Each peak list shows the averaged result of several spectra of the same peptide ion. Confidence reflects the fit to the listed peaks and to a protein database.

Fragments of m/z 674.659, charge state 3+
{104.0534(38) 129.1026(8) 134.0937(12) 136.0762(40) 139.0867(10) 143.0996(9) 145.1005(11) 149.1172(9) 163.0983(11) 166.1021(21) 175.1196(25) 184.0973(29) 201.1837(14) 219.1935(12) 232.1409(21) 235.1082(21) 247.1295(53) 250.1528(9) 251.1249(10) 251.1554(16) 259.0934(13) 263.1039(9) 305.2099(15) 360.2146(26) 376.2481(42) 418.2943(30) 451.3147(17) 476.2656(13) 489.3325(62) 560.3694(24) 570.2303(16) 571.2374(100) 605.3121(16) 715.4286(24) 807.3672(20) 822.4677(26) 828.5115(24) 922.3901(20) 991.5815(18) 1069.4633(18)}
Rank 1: (itraq8)-ALAN(deam)FMFDSDEAMVR
How sure: 99%
Modified residues: an iTRAQ 8-plex tag on the N-terminus and deamidation on N4
Monoisotopic mass: 2020.9541 Da
Bonds covered: 10 of 14
From protein: Chaperone protein ClpB (clpB, P63284)
Order not shown by the fragments: N4-F5, S9-D10, A12-V14
What each peak is:
y(1): 175.12
y(4): 476.27
y(5): 605.31
y(7): 807.37
y(8): 922.39
y(9): 1069.46
b(1): 376.25
b(2): 489.33
b(3): 560.37
b(5): 822.47
Imm-M: 104.05
cleaved tag: 305.21

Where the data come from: Sample source (organism): Escherichia coli. Fragment ions were generated by HCD.